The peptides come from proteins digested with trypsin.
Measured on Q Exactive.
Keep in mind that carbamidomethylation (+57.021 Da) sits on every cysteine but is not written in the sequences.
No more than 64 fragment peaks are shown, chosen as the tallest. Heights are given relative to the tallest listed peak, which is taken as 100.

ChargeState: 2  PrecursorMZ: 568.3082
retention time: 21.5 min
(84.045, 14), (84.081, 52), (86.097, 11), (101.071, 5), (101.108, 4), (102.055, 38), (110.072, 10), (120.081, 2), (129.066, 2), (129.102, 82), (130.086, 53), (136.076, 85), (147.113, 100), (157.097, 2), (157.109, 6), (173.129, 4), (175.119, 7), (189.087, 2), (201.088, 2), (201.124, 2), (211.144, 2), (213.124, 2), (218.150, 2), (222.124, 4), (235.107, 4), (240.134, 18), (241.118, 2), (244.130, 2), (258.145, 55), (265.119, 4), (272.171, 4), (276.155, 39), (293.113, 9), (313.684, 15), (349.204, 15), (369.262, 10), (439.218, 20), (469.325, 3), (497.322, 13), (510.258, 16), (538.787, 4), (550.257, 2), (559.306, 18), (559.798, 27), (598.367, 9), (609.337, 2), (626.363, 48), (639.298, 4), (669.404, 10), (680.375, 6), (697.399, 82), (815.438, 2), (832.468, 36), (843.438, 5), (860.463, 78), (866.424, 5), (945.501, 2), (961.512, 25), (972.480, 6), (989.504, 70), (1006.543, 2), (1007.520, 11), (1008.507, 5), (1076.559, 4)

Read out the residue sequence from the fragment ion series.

The precursor m/z of 568.3082 at charge 2+ translates to a neutral mass of 1134.602 Da.

Reading the y ions from the C-terminus, with water plus a proton (19.018) as the start:
y1 147.113: +128.095 = K
y2 276.155: +129.042 = E
y3 439.218: +163.063 = Y
y4 510.258: +71.040 = A
y5 639.298: +129.040 = E
y7 866.424: +227.126 = maybe A + R, or L/I + N, or Q + V; order not shown
End of the y ladder to MH+: 269.19 = maybe L/I + R; order not shown

b ladder from the N-terminus, baseline proton = 1.007:
b? 369.262: +368.255 = residues left unassigned
b? 497.322: +128.060 = Q
b? 626.363: +129.041 = E
b? 697.399: +71.036 = A
b? 860.463: +163.064 = Y
b? 989.504: +129.041 = E
From the last b ion to the whole peptide (MH+, less water): 128.09 = K

Given the precursor mass, the b ion at 369.262 and the y ion at 866.424 break bonds that are 99.07 apart: V

Partial sequence: [gap 269.19]VQEAYEK.

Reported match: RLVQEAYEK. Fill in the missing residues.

The gap of 269.19 is RL, calculated 269.185.
Total: 1134.603 Da calculated, 1134.602 Da from the precursor.

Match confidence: 99%
Ion assignments: 84.045: immonium E-18; 84.081: immonium K-17; 86.097: immonium L/I; 101.071: immonium Q; 101.108: immonium K; 102.055: immonium E; 129.102: y1-18; 130.086: y1-17; 136.076: immonium Y; 147.113: y1; 201.088: int. EA; 235.107: int. AY; 258.145: y2-18; 265.119: int. YE-28; 276.155: y2; 293.113: int. YE; 313.684: b5^2; 349.204: b6^2; 369.262: b3; 439.218: y3; 469.325: a4; 497.322: b4; 510.258: y4; 559.306: p-18^2; 559.798: p-17^2; 598.367: a5; 609.337: b5-17; 626.363: b5; 639.298: y5; 669.404: a6; 680.375: b6-17; 697.399: b6; 832.468: a7; 843.438: b7-17; 860.463: b7; 866.424: y7; 961.512: a8; 972.480: b8-17; 989.504: b8